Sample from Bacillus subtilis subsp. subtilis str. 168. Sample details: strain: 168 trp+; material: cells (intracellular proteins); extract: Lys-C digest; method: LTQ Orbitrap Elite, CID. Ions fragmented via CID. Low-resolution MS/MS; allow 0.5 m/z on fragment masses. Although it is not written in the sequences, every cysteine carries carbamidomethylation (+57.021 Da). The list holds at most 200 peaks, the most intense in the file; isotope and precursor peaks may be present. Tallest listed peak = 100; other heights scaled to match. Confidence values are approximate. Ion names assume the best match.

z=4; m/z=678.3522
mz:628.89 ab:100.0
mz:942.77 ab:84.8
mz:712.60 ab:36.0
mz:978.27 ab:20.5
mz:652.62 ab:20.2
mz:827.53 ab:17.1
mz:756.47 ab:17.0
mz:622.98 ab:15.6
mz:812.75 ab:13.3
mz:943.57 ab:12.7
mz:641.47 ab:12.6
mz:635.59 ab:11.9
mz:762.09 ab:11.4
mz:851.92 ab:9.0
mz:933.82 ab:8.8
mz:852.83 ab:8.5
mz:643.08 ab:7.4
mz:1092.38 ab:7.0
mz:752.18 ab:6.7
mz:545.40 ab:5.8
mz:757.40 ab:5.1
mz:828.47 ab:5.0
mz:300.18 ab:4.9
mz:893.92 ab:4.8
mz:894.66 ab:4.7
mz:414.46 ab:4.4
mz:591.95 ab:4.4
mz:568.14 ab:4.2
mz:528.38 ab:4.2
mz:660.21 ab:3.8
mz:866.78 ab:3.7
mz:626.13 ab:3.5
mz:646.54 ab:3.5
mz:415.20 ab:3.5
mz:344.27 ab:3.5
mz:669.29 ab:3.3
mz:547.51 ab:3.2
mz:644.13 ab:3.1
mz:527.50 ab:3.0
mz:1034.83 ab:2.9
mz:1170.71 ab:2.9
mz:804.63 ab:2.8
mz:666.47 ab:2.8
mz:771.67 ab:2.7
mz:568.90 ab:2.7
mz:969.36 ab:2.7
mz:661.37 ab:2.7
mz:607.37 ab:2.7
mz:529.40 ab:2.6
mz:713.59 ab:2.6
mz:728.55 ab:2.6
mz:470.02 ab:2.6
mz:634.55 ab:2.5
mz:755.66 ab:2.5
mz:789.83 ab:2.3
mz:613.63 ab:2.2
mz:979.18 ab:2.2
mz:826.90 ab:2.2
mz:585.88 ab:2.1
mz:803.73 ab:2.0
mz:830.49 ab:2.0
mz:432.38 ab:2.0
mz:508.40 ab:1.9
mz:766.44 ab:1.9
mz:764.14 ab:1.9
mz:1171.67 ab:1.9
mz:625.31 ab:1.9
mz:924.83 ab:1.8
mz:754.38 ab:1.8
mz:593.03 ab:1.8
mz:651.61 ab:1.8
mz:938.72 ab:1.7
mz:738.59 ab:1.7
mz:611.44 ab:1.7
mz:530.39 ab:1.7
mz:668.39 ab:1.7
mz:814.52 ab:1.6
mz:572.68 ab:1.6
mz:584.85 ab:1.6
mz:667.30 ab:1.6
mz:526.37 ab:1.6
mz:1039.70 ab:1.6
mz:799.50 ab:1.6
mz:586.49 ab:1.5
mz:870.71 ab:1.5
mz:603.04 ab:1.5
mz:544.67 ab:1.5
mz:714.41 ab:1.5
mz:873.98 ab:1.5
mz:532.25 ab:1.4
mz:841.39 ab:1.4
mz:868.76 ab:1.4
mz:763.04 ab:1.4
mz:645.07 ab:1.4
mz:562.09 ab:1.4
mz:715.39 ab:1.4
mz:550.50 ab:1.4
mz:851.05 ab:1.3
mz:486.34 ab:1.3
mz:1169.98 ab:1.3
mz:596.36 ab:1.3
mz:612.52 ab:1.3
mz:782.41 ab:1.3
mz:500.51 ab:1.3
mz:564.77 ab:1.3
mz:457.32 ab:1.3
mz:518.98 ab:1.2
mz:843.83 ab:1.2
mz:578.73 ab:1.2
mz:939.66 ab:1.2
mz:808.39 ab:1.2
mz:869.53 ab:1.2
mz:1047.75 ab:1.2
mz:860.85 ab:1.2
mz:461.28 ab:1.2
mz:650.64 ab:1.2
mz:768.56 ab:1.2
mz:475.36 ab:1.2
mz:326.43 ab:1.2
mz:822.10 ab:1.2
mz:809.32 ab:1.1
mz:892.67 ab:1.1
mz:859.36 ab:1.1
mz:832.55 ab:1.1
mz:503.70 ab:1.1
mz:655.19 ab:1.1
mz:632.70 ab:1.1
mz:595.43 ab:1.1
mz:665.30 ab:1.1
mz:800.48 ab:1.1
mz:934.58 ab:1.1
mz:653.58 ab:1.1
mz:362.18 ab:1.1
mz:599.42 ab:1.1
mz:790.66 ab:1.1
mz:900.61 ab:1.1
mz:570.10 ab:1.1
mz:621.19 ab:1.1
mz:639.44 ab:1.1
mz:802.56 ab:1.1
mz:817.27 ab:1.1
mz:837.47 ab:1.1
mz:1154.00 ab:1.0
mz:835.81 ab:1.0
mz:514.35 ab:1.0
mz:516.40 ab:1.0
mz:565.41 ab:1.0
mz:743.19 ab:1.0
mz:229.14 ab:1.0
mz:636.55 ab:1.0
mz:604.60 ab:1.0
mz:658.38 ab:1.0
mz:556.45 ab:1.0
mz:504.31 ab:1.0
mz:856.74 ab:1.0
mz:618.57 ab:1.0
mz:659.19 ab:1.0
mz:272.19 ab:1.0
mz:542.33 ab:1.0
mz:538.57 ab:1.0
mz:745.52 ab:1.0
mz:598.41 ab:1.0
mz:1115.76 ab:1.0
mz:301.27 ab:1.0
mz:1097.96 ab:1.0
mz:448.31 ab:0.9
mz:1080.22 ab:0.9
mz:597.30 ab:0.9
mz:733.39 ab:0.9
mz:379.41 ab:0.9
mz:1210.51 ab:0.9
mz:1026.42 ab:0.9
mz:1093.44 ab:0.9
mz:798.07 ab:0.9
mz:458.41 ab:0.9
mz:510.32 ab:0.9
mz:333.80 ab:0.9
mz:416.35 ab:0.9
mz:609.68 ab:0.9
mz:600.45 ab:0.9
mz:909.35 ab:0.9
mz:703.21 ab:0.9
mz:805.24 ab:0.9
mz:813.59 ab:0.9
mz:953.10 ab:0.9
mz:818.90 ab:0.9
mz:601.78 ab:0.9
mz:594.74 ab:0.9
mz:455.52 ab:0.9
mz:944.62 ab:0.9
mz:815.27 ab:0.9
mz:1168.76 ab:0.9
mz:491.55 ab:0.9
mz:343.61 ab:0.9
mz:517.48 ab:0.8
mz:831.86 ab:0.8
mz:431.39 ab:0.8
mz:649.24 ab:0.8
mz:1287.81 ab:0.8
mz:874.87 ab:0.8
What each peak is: 545.40 [y(4)] | 591.95 [y(10)++] | 641.47 [y(11)++] | 712.60 [y(13)++] | 762.09 [y(14)++] | 812.75 [y(15)++] | 893.92 [y(16)++] | 942.77 [y(17)++] | 628.89 [y(17)+++] | 978.27 [y(18)++] | 652.62 [y(18)+++] | 1034.83 [y(19)++] | 300.18 [b(2)] | 415.20 [b(3)] | 756.47 [b(6)] | 827.53 [b(7)] | 933.82 [y(17)-H2O++] | 1170.71 [b(10)-H2O] | 622.98 [y(17)-H2O+++ or y(17)-NH3+++] | 757.40 [b(6) isotope] | 828.47 [b(7) isotope] | 1171.67 [b(10)-H2O isotope]
Suggested sequence: LWDLDIAPYTVAAVEDAGQHERLK
Chance of being right: 99%
Monoisotopic mass: 2709.3762 Da; Error: +1.3 ppm; Intensity explained: 55%; Bonds covered: 12 of 23; From protein: General stress protein A (gspA, P25148); Location: 123-146; Order not shown by the fragments: L1-W2, L4-D5, E15-H20, E21-K24